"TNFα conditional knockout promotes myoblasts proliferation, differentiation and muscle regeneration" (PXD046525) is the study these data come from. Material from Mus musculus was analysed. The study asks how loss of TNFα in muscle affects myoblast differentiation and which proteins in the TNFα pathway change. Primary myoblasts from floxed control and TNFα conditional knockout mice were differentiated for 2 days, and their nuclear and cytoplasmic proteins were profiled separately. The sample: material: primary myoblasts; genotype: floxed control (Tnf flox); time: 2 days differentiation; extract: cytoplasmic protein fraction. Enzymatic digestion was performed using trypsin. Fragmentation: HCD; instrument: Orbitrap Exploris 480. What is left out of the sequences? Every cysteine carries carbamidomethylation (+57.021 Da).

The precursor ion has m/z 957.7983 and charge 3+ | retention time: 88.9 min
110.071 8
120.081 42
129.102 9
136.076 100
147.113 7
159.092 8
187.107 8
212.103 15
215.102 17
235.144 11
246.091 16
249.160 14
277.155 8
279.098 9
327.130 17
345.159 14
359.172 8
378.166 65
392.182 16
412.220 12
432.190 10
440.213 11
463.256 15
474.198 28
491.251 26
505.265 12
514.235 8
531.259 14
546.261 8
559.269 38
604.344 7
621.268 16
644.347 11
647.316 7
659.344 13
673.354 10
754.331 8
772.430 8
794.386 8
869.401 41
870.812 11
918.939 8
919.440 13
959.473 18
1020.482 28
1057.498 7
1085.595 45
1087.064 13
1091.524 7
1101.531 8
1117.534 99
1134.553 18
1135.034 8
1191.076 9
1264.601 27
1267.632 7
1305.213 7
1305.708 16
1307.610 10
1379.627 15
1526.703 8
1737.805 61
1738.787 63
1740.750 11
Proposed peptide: VDYILSVMNVPNFDFPPEFYEHAK, 0.99
Modifications: none | Theoretical neutral mass: 2870.3626 Da | Explained intensity: 70% | Cleavages seen: 14 of 23 | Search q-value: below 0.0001 | Protein match: Guanine nucleotide-binding protein G(s) subunit alpha isoforms XLas (Gnas, Q6R0H7) | Organism: Mus musculus
Marked peaks: imm(H) (110.071), imm(F) (120.081), y(1)-H2O (129.102), imm(Y) (136.076), y(1) (147.113), a(2) (187.107), internal PN (212.103), b(2) (215.102), internal MN (246.091), internal YI-CO (249.160), internal YI (277.155), internal DY (279.098), internal VMN (345.159), internal PNF (359.172), b(3) (378.166), internal DYI (392.182), internal SVMN (432.190), a(4) (463.256), internal PNFD (474.198), b(4) (491.251), internal DYIL (505.265), y(9) 2+ (559.269), b(5) (604.344), internal PNFDF (621.268), y(5) (647.316), b(6)-H2O (673.354), b(7)-H2O (772.430), y(6) (794.386), y(14) 2+ (869.401), y(15) 2+ (918.939), y(15) 2+ isotope (919.440), y(8) (1020.482), y(9) (1117.534), y(20) 2+ (1191.076), y(10) (1264.601), y(11) (1379.627), y(12) (1526.703), y(14) (1737.805)